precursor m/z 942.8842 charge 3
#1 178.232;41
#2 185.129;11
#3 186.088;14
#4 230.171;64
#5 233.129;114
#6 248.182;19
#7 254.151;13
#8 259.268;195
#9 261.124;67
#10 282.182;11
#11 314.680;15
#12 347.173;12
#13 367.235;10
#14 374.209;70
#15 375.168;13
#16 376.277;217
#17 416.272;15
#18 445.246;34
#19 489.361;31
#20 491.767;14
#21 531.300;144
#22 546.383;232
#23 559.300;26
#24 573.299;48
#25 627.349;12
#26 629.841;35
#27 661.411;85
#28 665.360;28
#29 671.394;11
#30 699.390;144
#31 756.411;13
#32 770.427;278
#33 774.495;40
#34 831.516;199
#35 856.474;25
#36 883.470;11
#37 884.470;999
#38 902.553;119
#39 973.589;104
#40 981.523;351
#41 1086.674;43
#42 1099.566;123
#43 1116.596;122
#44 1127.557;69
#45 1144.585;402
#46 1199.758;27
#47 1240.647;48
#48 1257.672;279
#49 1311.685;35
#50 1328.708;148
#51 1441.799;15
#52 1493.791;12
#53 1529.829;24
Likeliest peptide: [+229.1629]-SVDPAANPYLALSVLLAAGLDGIK[+229.1629] 99%
Mods: a TMT 6/10/11-plex tag on the N-terminus and a TMT 6/10/11-plex tag on K24
Theoretical neutral mass: 2825.6308 Da
Share of listed intensity explained: 87%
Cleavages seen: 20 of 23
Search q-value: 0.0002
Protein match: Glutamine synthetase (glnA, P12425)
Location: 336-359
Neutral mass: 2825.631 Da
Stretches of unproven order: S1-V2, P4-A5, S13-V14
Marked peaks:
  376.277 y1
  489.361 y2
  546.383 y3
  661.411 y4
  774.495 y5
  831.516 y6
  902.553 y7
  973.589 y8
  1086.674 y9
  1199.758 y10
  416.272 b2
  531.300 b3
  699.390 b5
  770.427 b6
  884.470 b7
  981.523 b8
  1144.585 b9
  1257.672 b10
  1328.708 b11
  1441.799 b12
  1127.557 b9-NH3
  1240.647 b10-NH3
  1311.685 b11-NH3
  671.394 a5
  856.474 a7
  1116.596 a9
  185.129 int LA
  186.088 int AN
  233.129 int PY-CO
  261.124 int PY
  374.209 int PYL
  375.168 int NPY
  445.246 int PYLA
  230.171 cleaved tag

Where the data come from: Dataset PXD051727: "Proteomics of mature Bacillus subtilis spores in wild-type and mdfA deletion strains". Species: Bacillus subtilis PY79. The sample: strain: PY79; material: mature spores; extract: high pH reversed-phase peptide fraction; fraction: 8. The proteins had been digested by trypsin. The instrument was Orbitrap Fusion.